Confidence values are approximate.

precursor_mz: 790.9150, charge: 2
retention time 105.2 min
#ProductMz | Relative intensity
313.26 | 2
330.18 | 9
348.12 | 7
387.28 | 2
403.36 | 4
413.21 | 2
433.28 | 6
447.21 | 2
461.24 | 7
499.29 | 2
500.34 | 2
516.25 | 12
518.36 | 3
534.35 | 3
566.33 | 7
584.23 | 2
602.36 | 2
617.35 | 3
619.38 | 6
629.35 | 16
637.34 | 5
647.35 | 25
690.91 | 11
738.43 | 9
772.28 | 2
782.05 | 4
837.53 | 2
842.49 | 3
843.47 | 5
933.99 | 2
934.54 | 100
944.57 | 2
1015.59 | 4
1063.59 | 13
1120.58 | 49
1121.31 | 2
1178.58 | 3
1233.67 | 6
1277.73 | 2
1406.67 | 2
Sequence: LSFLGEPVTAYVER
Match probability: 0.99
Other contenders: nothing close
Formula: C73H113N17O22 | Calculated monoisotopic mass: 1579.8246 Da | Intensity explained: 87% | Bonds covered: 11 of 13 | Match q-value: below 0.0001 | From protein: BRK domain-containing protein (AB1Y20_013409, A0AB34IFQ7) | Position in protein: 1396-1409 | Species: Prymnesium parvum | Observed mass: 1579.815 Da | Order not shown by the fragments: L1-S2, P7-V8
Ion assignments:
* 330.18 = b3-H2O
* 348.12 = b3
* 403.36 = y3
* 433.28 = a4
* 461.24 = b4
* 518.36 = b5
* 566.33 = y4
* 617.35 = y11²⁺
* 629.35 = b6-H2O
* 637.34 = y5
* 647.35 = b6
* 690.91 = y12²⁺
* 738.43 = y6
* 782.05 = parent-H2O²⁺
* 843.47 = b8
* 934.54 = y8
* 944.57 = b9
* 1015.59 = b10
* 1063.59 = y9
* 1120.58 = y10
* 1178.58 = b11
* 1233.67 = y11
* 1277.73 = b12
* 1406.67 = b13

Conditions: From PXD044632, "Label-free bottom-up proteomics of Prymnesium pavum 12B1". The sample was taken from Prymnesium parvum. Recorded for this sample: strain: 12B1; material: lyophilized cell pellet; extract: tryptic peptides (urea/SDS lysate). Protease: trypsin. MS2 spectra: CID, acquired on Orbitrap Fusion. The fragment scans are low resolution (about ±0.5 m/z).